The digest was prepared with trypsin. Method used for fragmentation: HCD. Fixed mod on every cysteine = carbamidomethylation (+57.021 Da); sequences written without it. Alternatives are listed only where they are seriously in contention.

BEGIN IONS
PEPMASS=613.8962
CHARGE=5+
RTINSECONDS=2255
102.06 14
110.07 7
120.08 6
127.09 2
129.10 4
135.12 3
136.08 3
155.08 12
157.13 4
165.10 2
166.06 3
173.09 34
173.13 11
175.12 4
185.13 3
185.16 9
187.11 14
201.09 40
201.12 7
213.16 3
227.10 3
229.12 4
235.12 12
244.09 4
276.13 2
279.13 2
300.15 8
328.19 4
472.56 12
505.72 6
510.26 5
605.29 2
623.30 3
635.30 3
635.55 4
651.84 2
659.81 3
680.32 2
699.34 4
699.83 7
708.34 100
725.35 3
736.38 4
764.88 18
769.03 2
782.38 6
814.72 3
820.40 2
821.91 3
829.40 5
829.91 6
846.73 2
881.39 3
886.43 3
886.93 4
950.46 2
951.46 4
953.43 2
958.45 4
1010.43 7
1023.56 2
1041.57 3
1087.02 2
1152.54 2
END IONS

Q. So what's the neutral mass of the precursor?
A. By the relation M = (m/z − 1.00728) × 5, M is 3064.445 Da.

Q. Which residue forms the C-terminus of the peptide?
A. The residue is arginine (R).

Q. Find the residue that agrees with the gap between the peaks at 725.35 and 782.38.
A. The spacing of 57.03 matches glycine (G), whose residue mass is 57.02.

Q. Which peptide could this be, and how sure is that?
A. AEVIDPHMSGLGSNEIPGREGHGGSAYATR - near certain, 99%

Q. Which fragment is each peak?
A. 102.06 = immonium E; 110.07 = immonium H; 127.09 = int PG-CO; 136.08 = immonium Y; 155.08 = int PG; 165.10 = y3-H2O^2; 173.09 = a2; 175.12 = y1; 185.16 = int VI-CO; 201.09 = b2; 201.12 = int EV-CO; 213.16 = int VI; 229.12 = int EV; 235.12 = int PH; 244.09 = int NE; 300.15 = b3; 328.19 = int VID; 472.56 = y14^3; 623.30 = int PHMSGL; 659.81 = y13^2; 699.34 = y14-H2O^2; 699.83 = y14-NH3^2; 708.34 = y14^2; 725.35 = y7; 764.88 = y15^2; 782.38 = y8; 820.40 = y16-H2O^2; 829.40 = y16^2; 829.91 = y16^2 iso1; 846.73 = y25^3; 886.43 = y17^2; 886.93 = y17^2 iso1; 958.45 = y19^2; 1087.02 = y22^2; 1152.54 = y23^2

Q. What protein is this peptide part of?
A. Matrix extracellular phosphoglycoprotein (Mepe, Q8K4L6), residues 225 to 254.

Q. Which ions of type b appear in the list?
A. b2 and b3.

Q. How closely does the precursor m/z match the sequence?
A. The calculated m/z is 613.8957, so the error is +0.8 ppm.